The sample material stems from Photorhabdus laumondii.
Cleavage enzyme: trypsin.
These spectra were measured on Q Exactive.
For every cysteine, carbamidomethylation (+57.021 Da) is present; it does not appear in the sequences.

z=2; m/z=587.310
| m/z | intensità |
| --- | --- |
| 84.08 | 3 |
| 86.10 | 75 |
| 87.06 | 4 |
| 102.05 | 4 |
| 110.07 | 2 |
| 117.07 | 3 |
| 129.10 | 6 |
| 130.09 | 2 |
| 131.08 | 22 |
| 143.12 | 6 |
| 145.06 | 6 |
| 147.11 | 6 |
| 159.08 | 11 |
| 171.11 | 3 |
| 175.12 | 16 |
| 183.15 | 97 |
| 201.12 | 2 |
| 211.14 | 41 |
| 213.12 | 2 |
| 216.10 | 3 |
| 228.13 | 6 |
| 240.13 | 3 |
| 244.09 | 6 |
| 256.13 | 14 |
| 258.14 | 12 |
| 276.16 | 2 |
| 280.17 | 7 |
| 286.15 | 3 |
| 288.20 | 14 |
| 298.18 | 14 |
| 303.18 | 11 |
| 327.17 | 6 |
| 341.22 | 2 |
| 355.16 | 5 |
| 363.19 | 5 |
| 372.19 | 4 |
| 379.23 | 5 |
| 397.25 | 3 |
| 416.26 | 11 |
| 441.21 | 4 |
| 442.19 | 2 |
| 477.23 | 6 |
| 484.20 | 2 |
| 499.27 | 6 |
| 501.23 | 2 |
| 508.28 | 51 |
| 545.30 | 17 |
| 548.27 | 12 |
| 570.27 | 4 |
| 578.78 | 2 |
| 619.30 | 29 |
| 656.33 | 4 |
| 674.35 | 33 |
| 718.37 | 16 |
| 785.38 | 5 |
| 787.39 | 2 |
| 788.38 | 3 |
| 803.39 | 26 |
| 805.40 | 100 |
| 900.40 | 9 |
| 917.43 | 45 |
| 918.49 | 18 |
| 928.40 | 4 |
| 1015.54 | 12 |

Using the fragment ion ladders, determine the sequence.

For precursor m/z 587.310 and charge 2+: neutral mass 1172.605 Da.

y-ion ladder, read starting at the C-terminus, from H2O plus a proton (19.018):
y1 147.11: +128.09 = K
y2 276.16: +129.05 = E
y3 363.19: +87.03 = S
y4 477.23: +114.04 = N
y5 548.27: +71.04 = A
y6 619.30: +71.03 = A
y7 718.37: +99.07 = V
y8 805.40: +87.03 = S
y9 918.49: +113.09 = L/I
y10 1015.54: +97.05 = P
MH+ minus the last y ion: 158.07 = a gap, perhaps A + S, or G + T

b ladder (N-terminus first), start = proton (1.007):
b2 159.08: +158.07 = a gap, perhaps A + S, or G + T
b3 256.13: +97.05 = P

From these steps alone: {158.07}PLSVAANSEK. L is written for L/I.

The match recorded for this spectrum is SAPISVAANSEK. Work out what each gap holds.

The gap of 158.07 is SA, calculated 158.069.
The whole peptide comes to 1172.604 Da, against 1172.605 measured.

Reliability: secure
Peak assignments: imm K-NH3 = 84.08, imm L/I = 86.10, imm N = 87.06, imm E = 102.05, y1-H2O = 129.10, y1-NH3 = 130.09, a2 = 131.08, int. VA-CO = 143.12, y1 = 147.11, b2 = 159.08, int. VA = 171.11, int. PI-CO = 183.15, int. IS = 201.12, int. PI = 211.14, a3 = 228.13, b3 = 256.13, y2-H2O = 258.14, y2 = 276.16, int. PIS-H2O = 280.17, int. PIS = 298.18, y3 = 363.19, int. PISV = 397.25, y4 = 477.23, y10-H2O^2+ = 499.27, y10^2+ = 508.28, y5 = 548.27, y6 = 619.30, y7 = 718.37, y8-H2O = 787.39, y8-NH3 = 788.38, y8 = 805.40, y9 = 918.49, y10 = 1015.54